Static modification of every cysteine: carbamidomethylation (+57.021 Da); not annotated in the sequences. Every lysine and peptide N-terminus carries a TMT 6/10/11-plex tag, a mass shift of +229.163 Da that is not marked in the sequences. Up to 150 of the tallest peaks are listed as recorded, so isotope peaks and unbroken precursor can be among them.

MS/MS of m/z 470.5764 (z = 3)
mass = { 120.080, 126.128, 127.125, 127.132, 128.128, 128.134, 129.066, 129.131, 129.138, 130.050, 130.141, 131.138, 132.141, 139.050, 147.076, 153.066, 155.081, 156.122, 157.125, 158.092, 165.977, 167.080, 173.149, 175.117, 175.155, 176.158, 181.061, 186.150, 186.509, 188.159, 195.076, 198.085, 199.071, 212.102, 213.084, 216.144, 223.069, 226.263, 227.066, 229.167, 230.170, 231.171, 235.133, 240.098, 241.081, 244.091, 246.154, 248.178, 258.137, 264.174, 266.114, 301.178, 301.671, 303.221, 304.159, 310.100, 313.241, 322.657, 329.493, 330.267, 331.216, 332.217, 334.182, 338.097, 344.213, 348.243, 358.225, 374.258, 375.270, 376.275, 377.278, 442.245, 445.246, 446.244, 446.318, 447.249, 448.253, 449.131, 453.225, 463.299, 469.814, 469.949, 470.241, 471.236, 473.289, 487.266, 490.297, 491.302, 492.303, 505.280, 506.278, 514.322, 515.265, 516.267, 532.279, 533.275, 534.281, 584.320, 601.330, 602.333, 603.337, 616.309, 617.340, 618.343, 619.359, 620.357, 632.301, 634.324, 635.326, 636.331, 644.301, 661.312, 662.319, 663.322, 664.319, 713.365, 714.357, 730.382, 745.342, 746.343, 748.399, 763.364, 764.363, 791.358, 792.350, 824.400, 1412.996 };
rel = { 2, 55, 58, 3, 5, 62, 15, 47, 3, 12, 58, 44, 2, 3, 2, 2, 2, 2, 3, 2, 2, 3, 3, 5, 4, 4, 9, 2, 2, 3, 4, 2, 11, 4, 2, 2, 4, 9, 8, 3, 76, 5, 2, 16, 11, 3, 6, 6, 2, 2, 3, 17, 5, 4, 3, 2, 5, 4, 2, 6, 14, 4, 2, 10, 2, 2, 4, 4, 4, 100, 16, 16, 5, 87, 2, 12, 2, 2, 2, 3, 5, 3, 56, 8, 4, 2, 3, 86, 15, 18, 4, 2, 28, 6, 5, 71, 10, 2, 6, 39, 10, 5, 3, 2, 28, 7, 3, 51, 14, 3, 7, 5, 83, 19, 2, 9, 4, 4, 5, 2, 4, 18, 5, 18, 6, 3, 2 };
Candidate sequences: {"TDSEEQDK": "99%"}
Mods: only the fixed ones
Monoisotopic mass: 1408.7087 Da
Error: -1.0 ppm
Backbone bonds with an ion: 7 of 7
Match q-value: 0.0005
From protein: DNA polymerase epsilon subunit 3 (POLE3, Q9NRF9)
Precursor neutral mass: 1408.707 Da
Order not fixed by the main ion series: none
Assigned peaks:
376.28 → y1
446.24 → b2
491.30 → y2
662.32 → b4
230.17 → tag ion
533.28 → b3
128.13 → reporter ion
127.13 → reporter ion
130.14 → reporter ion
126.13 → reporter ion
634.32 → a4
129.13 → reporter ion
131.14 → reporter ion
602.33 → y3-NH3
515.27 → b3-H2O
619.36 → y3
663.32 → b4 isotope
763.36 → a5
791.36 → b5
505.28 → a3
301.18 → y3-H2O 2+
377.28 → y1 isotope
492.30 → y2 isotope
331.22 → b1
635.33 → a4 isotope
447.25 → b2 isotope
603.34 → y3-NH3 isotope
534.28 → b3 isotope
644.30 → b4-H2O
620.36 → y3 isotope
516.27 → b3-H2O isotope
246.15 → y2 2+
231.17 → tag ion isotope
301.67 → y3-NH3 2+
128.13 → reporter ion
764.36 → a5 isotope
748.40 → y4
730.38 → y4-H2O
303.22 → a1
332.22 → b1 isotope
473.29 → y2-H2O
129.14 → reporter ion
244.09 → internal QD
127.13 → reporter ion
636.33 → a4 2nd isotope
132.14 → reporter ion isotope
448.25 → b2 2nd isotope
664.32 → b4 2nd isotope

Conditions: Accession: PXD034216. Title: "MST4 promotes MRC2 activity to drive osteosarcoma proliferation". Sample origin: Homo sapiens. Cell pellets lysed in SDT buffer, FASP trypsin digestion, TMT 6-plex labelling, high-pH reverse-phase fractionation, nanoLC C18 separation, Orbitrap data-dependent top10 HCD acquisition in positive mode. Sample details: strain: SaOS-2; material: osteosarcoma cells; tmt mix: MST4 overexpression and empty vector control, three replicates each. Digested with trypsin. The fragmentation method was HCD, and the measurements were made on Orbitrap Fusion.